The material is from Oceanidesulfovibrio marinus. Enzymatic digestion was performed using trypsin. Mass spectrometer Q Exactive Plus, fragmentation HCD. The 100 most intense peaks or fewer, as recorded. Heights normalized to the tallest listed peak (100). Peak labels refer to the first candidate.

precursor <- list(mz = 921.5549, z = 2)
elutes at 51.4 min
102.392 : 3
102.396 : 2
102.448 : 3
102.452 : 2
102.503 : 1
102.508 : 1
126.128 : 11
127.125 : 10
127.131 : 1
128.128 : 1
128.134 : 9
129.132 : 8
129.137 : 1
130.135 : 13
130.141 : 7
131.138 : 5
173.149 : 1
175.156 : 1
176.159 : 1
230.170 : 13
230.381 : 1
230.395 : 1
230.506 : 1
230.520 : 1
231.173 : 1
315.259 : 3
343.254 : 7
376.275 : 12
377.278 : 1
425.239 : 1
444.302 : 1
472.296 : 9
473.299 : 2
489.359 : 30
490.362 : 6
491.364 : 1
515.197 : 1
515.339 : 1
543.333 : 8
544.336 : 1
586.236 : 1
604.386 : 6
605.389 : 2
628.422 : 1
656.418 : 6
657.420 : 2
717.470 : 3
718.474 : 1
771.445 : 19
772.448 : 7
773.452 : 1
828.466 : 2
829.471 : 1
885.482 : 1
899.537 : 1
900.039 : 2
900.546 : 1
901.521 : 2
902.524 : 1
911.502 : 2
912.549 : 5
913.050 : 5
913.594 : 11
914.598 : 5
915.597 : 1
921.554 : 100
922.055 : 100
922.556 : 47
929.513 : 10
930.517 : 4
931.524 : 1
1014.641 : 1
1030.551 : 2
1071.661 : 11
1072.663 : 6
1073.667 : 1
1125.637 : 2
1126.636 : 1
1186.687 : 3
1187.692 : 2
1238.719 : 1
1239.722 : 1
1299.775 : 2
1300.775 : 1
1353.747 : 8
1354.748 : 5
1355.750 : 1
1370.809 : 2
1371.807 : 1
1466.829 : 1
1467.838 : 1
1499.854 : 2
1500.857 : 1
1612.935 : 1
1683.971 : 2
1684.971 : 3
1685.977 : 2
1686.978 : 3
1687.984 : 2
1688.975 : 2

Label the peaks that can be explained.
376.275 -> y1, 489.359 -> y2, 604.386 -> y3, 717.470 -> y4, 913.594 -> y6, 1014.641 -> y7, 1071.661 -> y8, 1186.687 -> y9, 1299.775 -> y10, 1370.809 -> y11, 1499.854 -> y12, 343.254 -> b1, 472.296 -> b2, 543.333 -> b3, 656.418 -> b4, 771.445 -> b5, 828.466 -> b6, 929.513 -> b7, 1125.637 -> b9, 1238.719 -> b10, 1353.747 -> b11, 1466.829 -> b12, 911.502 -> b7-H2O, 315.259 -> a1, 444.302 -> a2, 515.339 -> a3, 628.422 -> a4, 901.521 -> a7, 912.549 -> precursor-H2O^2, 921.554 -> precursor^2, 425.239 -> PVID internal, 230.170 -> cleaved tag, 126.128 -> tag reporter, 127.125 -> tag reporter, 127.131 -> tag reporter, 128.128 -> tag reporter, 128.134 -> tag reporter, 129.132 -> tag reporter, 129.137 -> tag reporter, 130.135 -> tag reporter, 130.141 -> tag reporter, 131.138 -> tag reporter, 377.278 -> y1 13C, 473.299 -> b2 13C, 490.362 -> y2 13C, 491.364 -> y2 13C2, 544.336 -> b3 13C, 605.389 -> y3 13C, 657.420 -> b4 13C, 718.474 -> y4 13C, 772.448 -> b5 13C, 773.452 -> b5 13C2, 829.471 -> b6 13C, 902.524 -> a7 13C, 913.050 -> precursor-H2O^2 13C, 914.598 -> y6 13C, 915.597 -> y6 13C2, 922.055 -> precursor^2 13C, 922.556 -> precursor^2 13C2, 930.517 -> b7 13C, 931.524 -> b7 13C2, 1072.663 -> y8 13C, 1073.667 -> y8 13C2, 1126.636 -> b9 13C, 1187.692 -> y9 13C, 1239.722 -> b10 13C, 1300.775 -> y10 13C, 1354.748 -> b11 13C, 1355.750 -> b11 13C2, 1371.807 -> y11 13C, 1467.838 -> b12 13C, 1500.857 -> y12 13C

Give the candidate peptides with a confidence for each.
#1 [+229.1629]-LEALDGTPVIDIK[+229.1629] [99%]